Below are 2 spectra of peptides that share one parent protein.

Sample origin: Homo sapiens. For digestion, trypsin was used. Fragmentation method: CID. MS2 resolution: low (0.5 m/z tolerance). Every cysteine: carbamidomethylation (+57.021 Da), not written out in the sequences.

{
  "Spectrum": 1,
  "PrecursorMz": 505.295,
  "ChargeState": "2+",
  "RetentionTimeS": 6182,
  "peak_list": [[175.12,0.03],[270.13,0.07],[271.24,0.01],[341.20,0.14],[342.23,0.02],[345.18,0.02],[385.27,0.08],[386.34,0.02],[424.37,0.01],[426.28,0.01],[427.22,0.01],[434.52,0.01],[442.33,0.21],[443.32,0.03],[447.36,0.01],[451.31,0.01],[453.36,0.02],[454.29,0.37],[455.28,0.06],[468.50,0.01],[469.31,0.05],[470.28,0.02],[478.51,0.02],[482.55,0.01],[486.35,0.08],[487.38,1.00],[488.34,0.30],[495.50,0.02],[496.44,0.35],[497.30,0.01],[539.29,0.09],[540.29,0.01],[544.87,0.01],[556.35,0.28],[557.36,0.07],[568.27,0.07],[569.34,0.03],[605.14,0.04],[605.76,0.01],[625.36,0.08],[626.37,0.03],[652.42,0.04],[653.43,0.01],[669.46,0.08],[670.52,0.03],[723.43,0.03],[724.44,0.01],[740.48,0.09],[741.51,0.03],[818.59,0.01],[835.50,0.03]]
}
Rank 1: [+27.9949]-IQALNGPLR (prob. 0.90)
Ions assigned: 175.12 is y1, 270.13 is b2, 341.20 is b3, 385.27 is y3, 386.34 is y3 isotope, 442.33 is y4, 443.32 is y4 isotope, 454.29 is b4, 455.28 is b4 isotope, 496.44 is prec-H2O++, 539.29 is y5-NH3, 556.35 is y5, 557.36 is y5 isotope, 568.27 is b5, 569.34 is b5 isotope, 625.36 is b6, 626.37 is b6 isotope, 652.42 is y6-NH3, 653.43 is y6-NH3 isotope, 669.46 is y6, 670.52 is y6 isotope, 723.43 is y7-NH3, 724.44 is y7-NH3 isotope, 740.48 is y7, 741.51 is y7 isotope, 835.50 is b8

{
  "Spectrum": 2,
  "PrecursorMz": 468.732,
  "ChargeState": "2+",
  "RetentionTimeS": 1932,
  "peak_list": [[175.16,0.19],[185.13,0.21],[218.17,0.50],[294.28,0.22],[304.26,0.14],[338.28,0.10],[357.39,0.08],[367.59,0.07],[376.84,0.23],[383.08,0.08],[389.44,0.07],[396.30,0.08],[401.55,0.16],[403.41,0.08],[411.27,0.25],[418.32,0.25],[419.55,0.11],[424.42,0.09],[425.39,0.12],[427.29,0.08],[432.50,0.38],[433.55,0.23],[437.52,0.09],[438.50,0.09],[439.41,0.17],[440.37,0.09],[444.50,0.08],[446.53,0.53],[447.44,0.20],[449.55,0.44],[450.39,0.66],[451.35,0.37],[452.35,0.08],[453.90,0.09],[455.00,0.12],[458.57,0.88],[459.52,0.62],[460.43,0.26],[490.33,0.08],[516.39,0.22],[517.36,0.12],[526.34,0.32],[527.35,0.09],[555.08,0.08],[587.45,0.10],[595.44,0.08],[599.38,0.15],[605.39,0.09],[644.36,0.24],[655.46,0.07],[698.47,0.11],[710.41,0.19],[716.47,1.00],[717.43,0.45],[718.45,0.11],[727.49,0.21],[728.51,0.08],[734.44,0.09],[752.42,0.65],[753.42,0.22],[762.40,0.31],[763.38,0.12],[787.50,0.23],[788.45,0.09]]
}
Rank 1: [+27.9949]-RPETSYR (prob. 0.85)
Ions assigned: 175.16 is y1, 185.13 is b1, 338.28 is y2, 376.84 is y6++, 411.27 is b3, 425.39 is y3, 526.34 is y4, 527.35 is y4 isotope, 599.38 is b5, 655.46 is y5, 734.44 is y6-H2O or a6, 752.42 is y6, 753.42 is y6 isotope, 762.40 is b6, 763.38 is b6 isotope

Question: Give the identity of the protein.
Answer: Tenascin (TNC, P24821).